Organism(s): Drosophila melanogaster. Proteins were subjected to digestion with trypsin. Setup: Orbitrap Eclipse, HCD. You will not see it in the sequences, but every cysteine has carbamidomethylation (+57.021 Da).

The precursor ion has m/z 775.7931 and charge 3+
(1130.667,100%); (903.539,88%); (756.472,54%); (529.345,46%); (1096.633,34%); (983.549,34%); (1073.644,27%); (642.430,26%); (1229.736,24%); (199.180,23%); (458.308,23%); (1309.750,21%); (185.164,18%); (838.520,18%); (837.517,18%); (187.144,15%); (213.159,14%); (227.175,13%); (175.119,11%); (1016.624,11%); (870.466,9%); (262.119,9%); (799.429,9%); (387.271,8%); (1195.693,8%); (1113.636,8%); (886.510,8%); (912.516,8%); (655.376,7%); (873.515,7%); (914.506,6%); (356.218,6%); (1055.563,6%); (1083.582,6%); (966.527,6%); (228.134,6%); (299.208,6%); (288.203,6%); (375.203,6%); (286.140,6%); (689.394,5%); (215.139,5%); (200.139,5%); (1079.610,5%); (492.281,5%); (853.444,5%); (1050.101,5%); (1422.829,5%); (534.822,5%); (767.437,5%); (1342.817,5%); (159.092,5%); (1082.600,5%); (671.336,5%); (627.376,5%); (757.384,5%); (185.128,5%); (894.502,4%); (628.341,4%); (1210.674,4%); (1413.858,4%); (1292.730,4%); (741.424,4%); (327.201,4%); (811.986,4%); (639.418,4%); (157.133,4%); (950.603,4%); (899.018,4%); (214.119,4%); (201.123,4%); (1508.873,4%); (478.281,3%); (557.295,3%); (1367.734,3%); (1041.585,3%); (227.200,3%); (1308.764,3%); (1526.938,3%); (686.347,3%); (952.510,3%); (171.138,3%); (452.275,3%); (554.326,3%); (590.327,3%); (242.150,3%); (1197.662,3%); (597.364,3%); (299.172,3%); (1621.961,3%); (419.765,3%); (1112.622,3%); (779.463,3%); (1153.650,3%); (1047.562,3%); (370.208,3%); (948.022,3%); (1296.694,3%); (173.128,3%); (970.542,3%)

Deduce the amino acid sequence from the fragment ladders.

For precursor m/z 775.7931 and charge 3+: neutral mass 2324.357 Da.

Beginning at water plus a proton (19.018), read the y ions from the C-terminus:
y1 175.119: +156.101 = R
y2 288.203: +113.084 = L/I
y3 387.271: +99.068 = V
y4 458.308: +71.037 = A
y5 529.345: +71.037 = A
y6 642.430: +113.085 = L/I
y7 756.472: +114.042 = N
y8 903.539: +147.067 = F
y9 1016.624: +113.085 = L/I
y10 1073.644: +57.020 = G
y11 1130.667: +57.023 = G
y12 1229.736: +99.069 = V
y13 1342.817: +113.081 = L/I
y14 1413.858: +71.041 = A
y15 1526.938: +113.080 = L/I
From the final y ion to the full peptide (MH+): 798.43 = an unresolved gap

Start at 1.007 (a proton) and follow the b series from the N-terminus:
b2 227.175: +226.168 = possibly L/I + L/I
b3 356.218: +129.043 = E
b5 557.295: +201.077 = perhaps N + S (order unknown)
b6 671.336: +114.041 = N
b7 799.429: +128.093 = K
b8 912.516: +113.087 = L/I
b9 983.549: +71.033 = A
b10 1096.633: +113.084 = L/I
b11 1195.693: +99.060 = V
b ion 1309.750: +114.057 = possibly N, or G + G
b ion 1422.829: +113.079 = L/I

Reading, N- to C-terminus: (226.168 Da)E(201.077 Da)NKLALVGGLFNLAAVLR (unresolved stretches are given as masses). Read L as L or I.

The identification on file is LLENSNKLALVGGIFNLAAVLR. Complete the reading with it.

The gap of 226.168 is LL, calculated 226.168.
The gap of 201.077 is NS, calculated 201.075.
Total: 2324.358 Da calculated, 2324.357 Da from the precursor.

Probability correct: 0.99
Identified fragments:
LA-CO internal: 157.133
y1: 175.119
LA internal: 185.128
LV-CO internal: 185.164
a2: 199.180
NL-CO internal: 200.139
LV internal: 213.159
VGG internal: 214.119
b2: 227.175
NL internal: 228.134
AAV internal: 242.150
FN internal: 262.119
y2: 288.203
NLA internal: 299.172
LVGG internal: 327.201
b3: 356.218
NLAA internal: 370.208
IFN internal: 375.203
y3: 387.271
y8^2: 452.275
y4: 458.308
b9^2: 492.281
y5: 529.345
b5: 557.295
y6: 642.430
b13^2: 655.376
b6: 671.336
y7: 756.472
b7: 799.429
y8-NH3: 886.510
b8-H2O: 894.502
b17^2: 899.018
y8: 903.539
b8: 912.516
b9-NH3: 966.527
b9: 983.549
y9: 1016.624
y20-NH3^2: 1041.585
y20^2: 1050.101
y10: 1073.644
b10-NH3: 1079.610
b10: 1096.633
y11-NH3: 1113.636
y11: 1130.667
b11: 1195.693
y12: 1229.736
b13-NH3: 1292.730
b13: 1309.750
y13: 1342.817
y14: 1413.858
b14: 1422.829
y15: 1526.938